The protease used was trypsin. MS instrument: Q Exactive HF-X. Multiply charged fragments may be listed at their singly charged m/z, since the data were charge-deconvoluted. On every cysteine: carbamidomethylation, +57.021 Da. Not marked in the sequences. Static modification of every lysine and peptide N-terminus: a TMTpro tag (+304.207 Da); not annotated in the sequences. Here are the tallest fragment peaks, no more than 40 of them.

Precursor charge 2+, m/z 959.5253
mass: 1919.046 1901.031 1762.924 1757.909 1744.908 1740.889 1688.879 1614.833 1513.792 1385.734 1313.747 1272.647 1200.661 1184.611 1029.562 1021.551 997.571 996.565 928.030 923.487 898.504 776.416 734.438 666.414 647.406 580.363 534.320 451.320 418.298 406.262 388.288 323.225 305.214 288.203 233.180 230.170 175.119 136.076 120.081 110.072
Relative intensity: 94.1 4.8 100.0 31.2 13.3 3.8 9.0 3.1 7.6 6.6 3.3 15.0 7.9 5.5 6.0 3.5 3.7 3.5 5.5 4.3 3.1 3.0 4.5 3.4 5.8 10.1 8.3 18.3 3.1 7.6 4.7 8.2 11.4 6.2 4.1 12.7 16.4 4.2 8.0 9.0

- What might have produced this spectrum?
  TQLSYVFGIMVAER - confident, 99%

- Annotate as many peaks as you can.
  y1 (175.12); cleaved tag (305.21); b2 (534.32); F immonium (120.08); b8 (1200.66); b1 (406.26); b3 (647.41); y10 (1184.61); b4 (734.44); Y immonium (136.08); b6 iso1 (997.57); b6 (996.57); y9 (1021.55); b9 (1313.75)

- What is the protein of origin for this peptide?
  Ubiquinone biosynthesis O-methyltransferase, mitochondrial (COQ3, A0A9F2KU25), residues 252 to 265.

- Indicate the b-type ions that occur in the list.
  b1, b2, b3, b4, b6, b8 and b9.

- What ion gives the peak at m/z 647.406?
  The signal at m/z 647.406 is annotated b3: the first 3 residues (TQL), charge 1+.

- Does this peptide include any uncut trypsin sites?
  Missed cleavages: none.